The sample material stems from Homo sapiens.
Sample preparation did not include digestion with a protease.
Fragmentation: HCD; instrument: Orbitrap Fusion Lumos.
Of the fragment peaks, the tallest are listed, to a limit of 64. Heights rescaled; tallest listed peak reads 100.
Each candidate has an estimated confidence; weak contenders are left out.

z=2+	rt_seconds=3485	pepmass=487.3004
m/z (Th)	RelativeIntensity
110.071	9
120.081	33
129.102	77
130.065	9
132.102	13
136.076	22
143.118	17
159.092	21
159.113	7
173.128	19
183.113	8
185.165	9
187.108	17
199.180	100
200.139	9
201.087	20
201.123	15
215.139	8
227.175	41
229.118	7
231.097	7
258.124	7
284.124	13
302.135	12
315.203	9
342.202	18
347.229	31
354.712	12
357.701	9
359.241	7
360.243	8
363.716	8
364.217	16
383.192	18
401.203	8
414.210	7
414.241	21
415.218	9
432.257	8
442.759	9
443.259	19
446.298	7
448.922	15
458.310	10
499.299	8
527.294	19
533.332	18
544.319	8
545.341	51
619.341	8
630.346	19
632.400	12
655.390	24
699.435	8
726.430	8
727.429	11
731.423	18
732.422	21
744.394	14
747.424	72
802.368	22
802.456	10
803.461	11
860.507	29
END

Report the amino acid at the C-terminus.
Valine (V).

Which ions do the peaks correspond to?
347.229 → y3
446.298 → y4
533.332 → y5
632.400 → y6
747.424 → y7
860.507 → y8
227.175 → b2
342.202 → b3
201.123 → y2-H2O
215.139 → y4-NH3++
199.180 → a2
284.124 → int DVS-H2O
302.135 → int DVS
315.203 → int SVK
401.203 → int DVSV
415.218 → int LDVS

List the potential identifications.
ILDVSVKTV, secure

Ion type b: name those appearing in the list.
b2 and b3.

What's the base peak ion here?
That peak, m/z 199.180, is a2: the first 2 residues (IL), charge 1+, minus CO.